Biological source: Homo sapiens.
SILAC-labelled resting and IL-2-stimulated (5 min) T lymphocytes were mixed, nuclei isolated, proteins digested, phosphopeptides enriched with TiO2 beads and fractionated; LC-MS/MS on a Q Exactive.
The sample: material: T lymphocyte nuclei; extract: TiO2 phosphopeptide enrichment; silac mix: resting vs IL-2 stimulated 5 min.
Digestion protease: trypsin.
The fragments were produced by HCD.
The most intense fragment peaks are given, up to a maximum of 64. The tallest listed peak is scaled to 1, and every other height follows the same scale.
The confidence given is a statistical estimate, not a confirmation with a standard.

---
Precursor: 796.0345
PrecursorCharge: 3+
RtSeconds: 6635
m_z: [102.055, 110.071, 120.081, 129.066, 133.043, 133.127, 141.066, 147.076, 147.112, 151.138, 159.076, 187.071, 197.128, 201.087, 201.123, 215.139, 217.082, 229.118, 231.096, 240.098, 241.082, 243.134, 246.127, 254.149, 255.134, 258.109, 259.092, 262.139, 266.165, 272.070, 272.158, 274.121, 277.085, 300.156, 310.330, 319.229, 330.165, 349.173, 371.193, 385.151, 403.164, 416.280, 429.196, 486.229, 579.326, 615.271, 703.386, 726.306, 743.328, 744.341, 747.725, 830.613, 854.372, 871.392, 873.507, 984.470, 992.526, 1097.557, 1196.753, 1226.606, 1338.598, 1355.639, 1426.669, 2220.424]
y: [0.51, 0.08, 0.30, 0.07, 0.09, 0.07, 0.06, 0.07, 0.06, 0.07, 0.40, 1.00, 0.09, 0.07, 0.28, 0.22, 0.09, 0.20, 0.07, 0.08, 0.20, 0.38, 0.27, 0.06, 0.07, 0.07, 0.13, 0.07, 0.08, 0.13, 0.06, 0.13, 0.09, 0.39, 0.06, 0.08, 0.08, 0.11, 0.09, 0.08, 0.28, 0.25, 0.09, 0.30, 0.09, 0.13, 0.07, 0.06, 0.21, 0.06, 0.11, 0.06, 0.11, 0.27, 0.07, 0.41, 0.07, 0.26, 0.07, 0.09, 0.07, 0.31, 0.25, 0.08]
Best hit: DALEC(cam)LEQAEEIIQQEHSDK isolated at M+1
Estimated probability: 90%
PTMs: carbamidomethylation on C5 | Molecular formula: C98H157N27O40S | Share of listed intensity explained: 72% | Backbone bonds with an ion: 15 of 19 | Organism: Homo sapiens
Ions assigned: [(102.055, "imm(E)"), (110.071, "imm(H)"), (133.043, "imm(C(cam))"), (147.112, "y1"), (159.076, "a2"), (187.071, "b2"), (201.087, "internal AE"), (215.139, "internal LE-CO"), (231.096, "internal EE-CO"), (240.098, "internal EQ-H2O"), (241.082, "internal EE-H2O"), (243.134, "internal LE"), (246.127, "internal C(cam)L-CO"), (258.109, "internal EQ"), (259.092, "internal EE"), (262.139, "y2"), (272.158, "a3"), (274.121, "internal C(cam)L"), (300.156, "b3"), (349.173, "y3"), (371.193, "internal LEQ"), (385.151, "internal LEC(cam)-H2O"), (403.164, "internal LEC(cam)"), (429.196, "b4"), (486.229, "y4"), (615.271, "y5"), (726.306, "y6-NH3"), (743.328, "y6"), (854.372, "y7-NH3"), (871.392, "y7"), (984.470, "y8"), (1097.557, "y9"), (1226.606, "y10"), (1338.598, "y11-NH3"), (1355.639, "y11"), (1426.669, "y12")]